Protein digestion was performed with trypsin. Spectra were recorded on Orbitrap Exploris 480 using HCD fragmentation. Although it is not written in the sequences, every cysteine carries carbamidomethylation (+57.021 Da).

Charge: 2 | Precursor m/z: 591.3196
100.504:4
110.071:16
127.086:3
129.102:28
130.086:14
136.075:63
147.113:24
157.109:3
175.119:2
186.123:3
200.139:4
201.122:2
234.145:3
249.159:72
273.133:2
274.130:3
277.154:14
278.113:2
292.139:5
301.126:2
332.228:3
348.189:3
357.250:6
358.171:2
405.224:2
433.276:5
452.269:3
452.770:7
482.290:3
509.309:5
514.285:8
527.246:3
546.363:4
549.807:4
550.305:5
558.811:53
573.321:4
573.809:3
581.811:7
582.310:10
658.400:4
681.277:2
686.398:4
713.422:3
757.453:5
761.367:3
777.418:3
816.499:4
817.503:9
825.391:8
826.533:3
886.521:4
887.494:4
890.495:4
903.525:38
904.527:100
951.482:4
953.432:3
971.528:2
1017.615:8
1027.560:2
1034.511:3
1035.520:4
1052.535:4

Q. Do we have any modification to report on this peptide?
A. Yes; oxidation on M5.

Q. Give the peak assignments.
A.
  147.113 y1 +K
  357.250 y3 +PI
  777.418 y7
  890.495 y8 +L
  1027.560 y9 +H
  514.285 y9++
  292.139 b3 +GPH
  405.224 b4 +L
  825.391 b8
  1035.520 b10 +PI
  129.102 y1-H2O
  130.086 y1-NH3
  713.422 y7-CH4SO
  274.130 b3-H2O
  971.528 b10-CH4SO
  127.086 a2
  582.310 precursor-H2O++
  110.071 imm H

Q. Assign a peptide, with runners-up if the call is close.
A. GPHLM[Oxidation]TTAPIK
Est. probability: 0.99

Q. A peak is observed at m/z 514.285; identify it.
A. m/z 514.285 is labelled y9++, which refers to the last 9 residues (HLMTTAPIK), charge 2+.

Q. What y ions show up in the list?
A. y1, y3, y7, y8 and y9.

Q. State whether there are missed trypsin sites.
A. There are none.

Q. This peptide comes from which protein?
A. Threonine--tRNA ligase (thrS, Q8AAP2, Bacteroides thetaiotaomicron), residues 183 to 193 (not unique: other genes encoding it, 2).